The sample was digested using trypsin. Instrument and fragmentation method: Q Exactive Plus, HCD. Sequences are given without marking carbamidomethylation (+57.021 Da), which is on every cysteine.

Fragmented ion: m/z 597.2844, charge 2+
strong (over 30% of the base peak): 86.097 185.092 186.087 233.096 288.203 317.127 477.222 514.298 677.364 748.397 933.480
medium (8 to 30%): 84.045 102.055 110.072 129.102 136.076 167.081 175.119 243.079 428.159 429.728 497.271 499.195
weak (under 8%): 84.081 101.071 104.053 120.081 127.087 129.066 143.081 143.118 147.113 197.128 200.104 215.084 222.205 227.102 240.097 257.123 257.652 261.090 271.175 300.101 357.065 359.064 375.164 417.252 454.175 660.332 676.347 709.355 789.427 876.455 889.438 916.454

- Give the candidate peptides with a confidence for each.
  EMGQAYPELR
ID confidence: very high, 99%

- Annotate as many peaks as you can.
  175.119 = y1, 288.203 = y2, 514.298 = y4, 677.364 = y5, 748.397 = y6, 876.455 = y7, 933.480 = y8, 261.090 = b2, 271.175 = y2-17, 497.271 = y4-17, 660.332 = y5-17, 429.728 = y7-18^2+, 916.454 = y8-17, 243.079 = b2-18, 300.101 = b3-18, 428.159 = b4-18, 499.195 = b5-18, 102.055 = a1, 233.096 = a2, 186.087 = int. GQ, 200.104 = int. QA, 227.102 = int. PE, 257.123 = int. GQA, 317.127 = int. MGQ, 84.045 = Imm-E-18, 86.097 = Imm-L/I, 101.071 = Imm-Q, 104.053 = Imm-M, 136.076 = Imm-Y

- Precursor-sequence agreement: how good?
  Using the theoretical m/z of 597.2846, one obtains an error of -0.3 ppm.

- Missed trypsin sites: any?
  No missed cleavages.

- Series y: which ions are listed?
  y1, y2, y4, y5, y6, y7 and y8.